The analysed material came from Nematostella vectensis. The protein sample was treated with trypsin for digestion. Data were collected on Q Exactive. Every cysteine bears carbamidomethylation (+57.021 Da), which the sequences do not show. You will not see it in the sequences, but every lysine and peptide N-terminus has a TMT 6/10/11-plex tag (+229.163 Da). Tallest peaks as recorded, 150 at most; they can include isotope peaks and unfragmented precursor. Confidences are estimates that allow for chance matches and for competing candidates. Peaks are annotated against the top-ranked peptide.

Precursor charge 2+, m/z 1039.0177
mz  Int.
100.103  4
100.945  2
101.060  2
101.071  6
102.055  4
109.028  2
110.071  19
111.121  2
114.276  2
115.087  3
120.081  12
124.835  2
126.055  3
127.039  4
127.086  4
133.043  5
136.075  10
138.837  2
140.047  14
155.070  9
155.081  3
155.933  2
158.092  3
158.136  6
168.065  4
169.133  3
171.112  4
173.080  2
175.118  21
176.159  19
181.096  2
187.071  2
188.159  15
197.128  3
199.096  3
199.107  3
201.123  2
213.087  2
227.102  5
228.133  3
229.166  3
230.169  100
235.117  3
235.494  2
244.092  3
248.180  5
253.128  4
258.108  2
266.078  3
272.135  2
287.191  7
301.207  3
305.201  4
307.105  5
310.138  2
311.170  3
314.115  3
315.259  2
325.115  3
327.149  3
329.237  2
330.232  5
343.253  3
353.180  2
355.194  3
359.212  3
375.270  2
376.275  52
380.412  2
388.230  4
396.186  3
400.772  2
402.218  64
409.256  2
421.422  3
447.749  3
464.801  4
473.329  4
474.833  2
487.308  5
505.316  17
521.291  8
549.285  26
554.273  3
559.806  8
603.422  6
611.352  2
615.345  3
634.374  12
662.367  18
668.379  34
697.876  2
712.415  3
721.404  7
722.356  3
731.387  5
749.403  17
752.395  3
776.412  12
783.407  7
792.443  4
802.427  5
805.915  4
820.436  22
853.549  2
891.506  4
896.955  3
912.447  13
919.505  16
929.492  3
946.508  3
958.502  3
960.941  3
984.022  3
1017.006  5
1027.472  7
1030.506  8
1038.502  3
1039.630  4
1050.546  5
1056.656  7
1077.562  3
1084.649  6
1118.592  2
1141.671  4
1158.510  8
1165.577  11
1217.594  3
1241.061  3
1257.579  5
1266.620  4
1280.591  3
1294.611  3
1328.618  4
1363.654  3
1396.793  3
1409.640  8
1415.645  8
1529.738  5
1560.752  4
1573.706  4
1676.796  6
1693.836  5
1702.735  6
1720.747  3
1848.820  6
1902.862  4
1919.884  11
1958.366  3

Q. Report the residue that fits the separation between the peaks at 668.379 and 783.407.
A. The spacing of 115.028 matches aspartate (D), whose residue mass is 115.027.

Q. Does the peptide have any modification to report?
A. No modifications to list.

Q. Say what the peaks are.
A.
376.275 → y1 +K
505.316 → y2 +E
668.379 → y3 +Y
783.407 → y4 +D
912.447 → y5 +E
1027.472 → y6 +D
1158.510 → y7 +M
1257.579 → y8 +V
1328.618 → y9 +A
1415.645 → y10 +S
287.191 → b1 +G
402.218 → b2 +D
549.285 → b3 +F
662.367 → b4 +L
749.403 → b5 +S
820.436 → b6 +A
919.505 → b7 +V
1050.546 → b8 +M
1165.577 → b9 +D
1294.611 → b10 +E
1409.640 → b11 +D
487.308 → y2-H2O
731.387 → b5-H2O
802.427 → b6-H2O
521.291 → a3
634.374 → a4
721.404 → a5
792.443 → a6
891.506 → a7
1266.620 → a10
171.112 → internal AV
201.123 → internal LS
102.055 → imm. E
120.081 → imm. F
136.075 → imm. Y
230.169 → cleaved tag

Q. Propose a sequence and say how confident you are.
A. GDFLSAVMDEDYEK
Confidence in the match: very strong